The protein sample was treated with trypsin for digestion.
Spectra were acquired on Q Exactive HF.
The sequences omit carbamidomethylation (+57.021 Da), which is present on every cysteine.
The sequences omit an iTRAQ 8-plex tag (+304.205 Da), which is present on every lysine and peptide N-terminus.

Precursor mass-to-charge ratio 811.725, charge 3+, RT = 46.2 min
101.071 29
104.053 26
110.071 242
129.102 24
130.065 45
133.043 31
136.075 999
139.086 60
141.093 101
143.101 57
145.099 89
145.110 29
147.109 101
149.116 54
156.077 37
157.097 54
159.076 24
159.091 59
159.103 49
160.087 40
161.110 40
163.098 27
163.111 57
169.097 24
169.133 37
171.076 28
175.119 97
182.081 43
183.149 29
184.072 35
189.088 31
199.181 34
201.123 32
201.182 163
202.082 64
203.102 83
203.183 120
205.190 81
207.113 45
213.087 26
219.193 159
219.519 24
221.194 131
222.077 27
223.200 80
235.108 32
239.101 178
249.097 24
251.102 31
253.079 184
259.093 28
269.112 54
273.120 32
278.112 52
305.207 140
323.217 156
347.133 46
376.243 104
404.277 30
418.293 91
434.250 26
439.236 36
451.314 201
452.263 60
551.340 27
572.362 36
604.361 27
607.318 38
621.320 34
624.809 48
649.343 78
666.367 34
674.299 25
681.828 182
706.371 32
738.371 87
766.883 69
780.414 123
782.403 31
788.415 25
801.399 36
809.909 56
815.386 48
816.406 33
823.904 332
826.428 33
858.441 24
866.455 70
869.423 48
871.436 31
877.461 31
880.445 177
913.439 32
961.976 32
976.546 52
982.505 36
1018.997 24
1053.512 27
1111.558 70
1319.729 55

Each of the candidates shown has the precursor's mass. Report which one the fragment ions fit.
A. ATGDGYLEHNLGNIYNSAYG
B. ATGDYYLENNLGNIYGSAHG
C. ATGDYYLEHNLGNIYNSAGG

Choose A, ATGDGYLEHNLGNIYNSAYG. Matched ions (b and y): 13 for A, 2 for B and 2 for C.

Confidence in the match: secure
Identified fragments: imm(Y) = 136.075 | b13^2+ = 823.904 | imm(H) = 110.071 | b10^2+ = 681.828 | y2 = 239.101 | b14^2+ = 880.445 | b11^2+ = 738.371 | b4 = 649.343 | b8 = 1111.558 | b12^2+ = 766.883 | b9^2+ = 624.809 | b13-NH3^2+ = 815.386 | b6 = 869.423 | b7 = 982.505 | internal NSA = 273.120 | b15^2+ = 961.976 | b14-H2O^2+ = 871.436 | b16^2+ = 1018.997